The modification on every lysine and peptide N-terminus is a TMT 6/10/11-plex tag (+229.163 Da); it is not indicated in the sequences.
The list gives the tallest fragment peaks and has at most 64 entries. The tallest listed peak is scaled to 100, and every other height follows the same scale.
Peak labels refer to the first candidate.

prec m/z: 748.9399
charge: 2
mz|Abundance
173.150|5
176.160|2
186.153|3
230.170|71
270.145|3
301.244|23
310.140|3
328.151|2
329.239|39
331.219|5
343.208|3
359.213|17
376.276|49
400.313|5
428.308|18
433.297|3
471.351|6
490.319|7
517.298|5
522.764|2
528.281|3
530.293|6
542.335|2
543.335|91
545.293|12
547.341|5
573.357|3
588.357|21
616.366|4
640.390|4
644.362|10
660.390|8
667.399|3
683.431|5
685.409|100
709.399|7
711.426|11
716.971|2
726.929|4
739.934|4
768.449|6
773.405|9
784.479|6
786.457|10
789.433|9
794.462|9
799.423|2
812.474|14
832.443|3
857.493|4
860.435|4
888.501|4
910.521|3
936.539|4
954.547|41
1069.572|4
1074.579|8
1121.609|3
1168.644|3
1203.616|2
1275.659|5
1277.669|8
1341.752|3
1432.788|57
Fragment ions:
- 376.28: y1 +K
- 588.36: y3 +PD
- 685.41: y4 +P
- 786.46: y5 +T
- 857.49: y6 +A
- 954.55: y7 +P
- 1069.57: y8 +D
- 1168.64: y9 +V
- 329.24: b1 +V
- 428.31: b2 +V
- 543.34: b3 +D
- 640.39: b4 +P
- 711.43: b5 +A
- 812.47: b6 +T
- 1121.61: b9 +PPD
- 667.40: y4-H2O
- 768.45: y5-H2O
- 936.54: y7-H2O
- 794.46: b6-H2O
- 301.24: a1
- 400.31: a2
- 683.43: a5
- 784.48: a6
- 739.93: p-H2O++
- 270.15: internal-PAT
- 310.14: internal-PPD
- 230.17: cleaved tag
Possible peptides:
1) VVDPATPPDK | 0.99
Mods: only the fixed ones
Elemental formula: C62[13C]8H115N13[15N]2O20
Bond coverage: 8 of 9
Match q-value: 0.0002
Precursor neutral mass: 1495.865 Da
Order not shown by the fragments: P8-D9

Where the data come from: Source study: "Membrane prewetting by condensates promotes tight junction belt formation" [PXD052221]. Biological source: Canis lupus familiaris. Time-resolved APEX2 proximity proteomics of ZO-1 in MDCK-II cells after a calcium switch, to follow how tight junction composition changes during belt assembly. Samples are compared with the calcium-depleted state (time zero) using TMT10plex labelling. Recorded for this sample: strain: MDCK-II. Peptides were produced with trypsin as the protease. Data were collected on Orbitrap Fusion Lumos.